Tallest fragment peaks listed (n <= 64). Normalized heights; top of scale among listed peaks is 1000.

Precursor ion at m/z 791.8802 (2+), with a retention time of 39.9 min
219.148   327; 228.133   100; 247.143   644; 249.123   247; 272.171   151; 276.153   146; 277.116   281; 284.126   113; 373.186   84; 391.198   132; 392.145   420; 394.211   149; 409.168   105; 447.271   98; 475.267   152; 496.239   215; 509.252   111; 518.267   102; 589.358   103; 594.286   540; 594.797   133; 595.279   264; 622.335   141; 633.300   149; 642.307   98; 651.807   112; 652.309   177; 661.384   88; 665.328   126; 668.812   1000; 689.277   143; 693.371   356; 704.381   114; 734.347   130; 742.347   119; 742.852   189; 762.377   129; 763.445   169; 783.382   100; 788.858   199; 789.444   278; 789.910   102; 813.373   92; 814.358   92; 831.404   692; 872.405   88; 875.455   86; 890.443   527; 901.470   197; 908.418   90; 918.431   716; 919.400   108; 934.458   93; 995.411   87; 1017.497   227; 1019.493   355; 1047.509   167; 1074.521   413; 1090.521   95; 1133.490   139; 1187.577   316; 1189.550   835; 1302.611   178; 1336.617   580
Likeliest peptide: VFFN[Deamidated]GVSPTHYEGK
Certainty: very high
Runners-up: n/a
Mods: deamidation on N4
Backbone bonds with an ion: 10 of 13
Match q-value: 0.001
Assigned peaks: 496.239 = y4, 633.300 = y5, 734.347 = y6, 831.404 = y7, 918.431 = y8, 1017.497 = y9, 509.252 = y9^2, 1074.521 = y10, 1189.550 = y11, 595.279 = y11^2, 1336.617 = y12, 668.812 = y12^2, 742.347 = y13^2, 247.143 = b2, 394.211 = b3, 665.328 = b6, 219.148 = a2, 742.852 = y13^2 isotope

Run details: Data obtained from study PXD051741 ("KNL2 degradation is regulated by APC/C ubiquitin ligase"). Source species: Arabidopsis thaliana. Enzymatic digestion was performed using trypsin. Recorded on maXis.